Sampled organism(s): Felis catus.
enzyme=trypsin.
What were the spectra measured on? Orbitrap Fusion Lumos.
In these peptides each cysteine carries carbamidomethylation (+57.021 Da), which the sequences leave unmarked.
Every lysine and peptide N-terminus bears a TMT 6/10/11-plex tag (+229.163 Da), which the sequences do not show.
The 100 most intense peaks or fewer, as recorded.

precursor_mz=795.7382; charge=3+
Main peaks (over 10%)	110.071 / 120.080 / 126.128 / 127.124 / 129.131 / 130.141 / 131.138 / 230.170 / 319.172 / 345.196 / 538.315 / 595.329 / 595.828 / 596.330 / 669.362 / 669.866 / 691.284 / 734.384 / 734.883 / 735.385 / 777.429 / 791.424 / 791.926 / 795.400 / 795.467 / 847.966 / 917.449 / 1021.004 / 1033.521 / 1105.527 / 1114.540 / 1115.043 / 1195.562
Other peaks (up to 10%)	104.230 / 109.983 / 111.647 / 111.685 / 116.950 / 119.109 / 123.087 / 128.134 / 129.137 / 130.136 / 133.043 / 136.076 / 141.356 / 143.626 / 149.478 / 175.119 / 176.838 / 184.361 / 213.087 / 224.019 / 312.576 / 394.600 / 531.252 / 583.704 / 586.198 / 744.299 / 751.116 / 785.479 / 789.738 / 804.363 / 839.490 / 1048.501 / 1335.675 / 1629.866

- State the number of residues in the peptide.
  Its length is 16 residues.

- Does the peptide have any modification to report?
  No, there is none to report.

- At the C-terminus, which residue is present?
  The residue is arginine (R).

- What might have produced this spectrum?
  DLKMEDFMLLCPDGSR [99%]

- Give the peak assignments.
  120.080 -> Imm-F | 126.128 -> tag reporter | 127.124 -> tag reporter | 128.134 -> tag reporter | 129.131 -> tag reporter | 129.137 -> tag reporter | 130.136 -> tag reporter | 130.141 -> tag reporter | 131.138 -> tag reporter | 133.043 -> Imm-C(cam) | 175.119 -> y1 | 213.087 -> int(PD) | 230.170 -> cleaved tag | 319.172 -> y3 | 345.196 -> b1 | 531.252 -> y5 | 538.315 -> b5 2+ | 595.828 -> b6 2+ | 596.330 -> b6 2+ isotope | 669.362 -> b7 2+ | 669.866 -> b7 2+ isotope | 691.284 -> y6 | 734.883 -> b8 2+ | 735.385 -> b8 2+ isotope | 789.738 -> precursor-H2O 3+ | 791.424 -> b9 2+ | 791.926 -> b9 2+ isotope | 804.363 -> y7 | 847.966 -> b10 2+ | 917.449 -> y8 | 1021.004 -> y15 2+ | 1195.562 -> y10

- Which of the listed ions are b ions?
  b1, b5, b6, b7, b8, b9 and b10.

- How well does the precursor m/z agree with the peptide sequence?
  The error is -0.7 ppm relative to the theoretical m/z of 795.7387.

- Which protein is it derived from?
  Serotransferrin (TF, A0ABI7XZV6), residues 582 to 597.